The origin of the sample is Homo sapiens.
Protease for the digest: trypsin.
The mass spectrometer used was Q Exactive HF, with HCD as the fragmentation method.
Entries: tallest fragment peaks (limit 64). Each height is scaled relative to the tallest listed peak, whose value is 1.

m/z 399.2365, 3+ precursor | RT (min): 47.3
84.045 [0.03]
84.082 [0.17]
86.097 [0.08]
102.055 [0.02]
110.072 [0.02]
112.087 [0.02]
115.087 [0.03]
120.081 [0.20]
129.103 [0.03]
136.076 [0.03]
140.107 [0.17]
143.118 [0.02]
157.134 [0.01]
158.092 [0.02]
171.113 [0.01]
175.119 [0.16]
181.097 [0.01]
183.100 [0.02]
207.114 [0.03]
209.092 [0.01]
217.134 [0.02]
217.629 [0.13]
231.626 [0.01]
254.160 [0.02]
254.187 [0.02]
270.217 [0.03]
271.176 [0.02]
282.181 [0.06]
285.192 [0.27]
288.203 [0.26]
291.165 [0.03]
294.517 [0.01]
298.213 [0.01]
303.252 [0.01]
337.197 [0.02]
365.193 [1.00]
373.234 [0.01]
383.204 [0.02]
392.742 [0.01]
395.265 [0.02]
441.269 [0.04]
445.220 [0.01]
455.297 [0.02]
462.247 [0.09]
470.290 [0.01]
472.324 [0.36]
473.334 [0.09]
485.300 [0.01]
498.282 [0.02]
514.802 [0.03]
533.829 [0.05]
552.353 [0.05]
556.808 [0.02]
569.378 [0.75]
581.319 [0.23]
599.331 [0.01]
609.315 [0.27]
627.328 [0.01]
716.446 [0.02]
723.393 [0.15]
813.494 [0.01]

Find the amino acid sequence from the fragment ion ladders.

Precursor m/z 399.2365 at 3+ works out to 1194.688 Da neutral mass.

y series, C-terminal residue first, counted from water plus a proton (19.018):
y1 175.119: +156.101 = R
y2 288.203: +113.084 = L/I
y? 472.324: +184.121 = a gap, perhaps A + L/I
y? 569.378: +97.054 = P
y? 716.446: +147.068 = F
y? 813.494: +97.048 = P
Delta (MH+ - last y): 382.20 = a gap of unknown composition

Start at 1.007 (a proton) and follow the b series from the N-terminus:
b? 383.204: +382.197 = a gap of unknown composition
b? 627.328: +244.124 = a gap, perhaps F + P, or L/I + M

Sequence with mass gaps: (382.197 Da)PFP(184.121 Da)LR. L = Leu or Ile.

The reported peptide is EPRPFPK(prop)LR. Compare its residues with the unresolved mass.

EPR weighs 382.196, for the gap of 382.197.
K(prop) weighs 184.121, for the gap of 184.121.
Its calculated mass is 1194.687 Da, and the precursor gives 1194.688.

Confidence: strong, 90%
Identified fragments: y(1) = 175.119, y(2) = 288.203, y(3) = 472.324, y(4) = 569.378, y(4)++ = 285.192, y(5) = 716.446, y(6) = 813.494, y(7)++ = 485.300, y(8)++ = 533.829, b(3) = 383.204, b(5) = 627.328, y(1)-NH3 = 158.092, y(2)-NH3 = 271.176, y(3)-NH3 = 455.297, y(4)-NH3 = 552.353, b(2)-H2O = 209.092, b(3)-H2O = 365.193, b(3)-H2O++ = 183.100, b(4)-H2O = 462.247, b(4)-H2O++ = 231.626, b(5)-H2O = 609.315, a(1) = 102.055, a(5) = 599.331, internal-PR = 254.160, internal-PK(prop)-CO = 254.187, internal-K(prop)L-CO = 270.217, internal-PK(prop) = 282.181, internal-K(prop)L = 298.213, internal-PK(prop)L = 395.265, internal-PRPF = 498.282, imm E-H2O = 84.045, imm L/I = 86.097, imm R-NH3 = 112.087, imm F = 120.081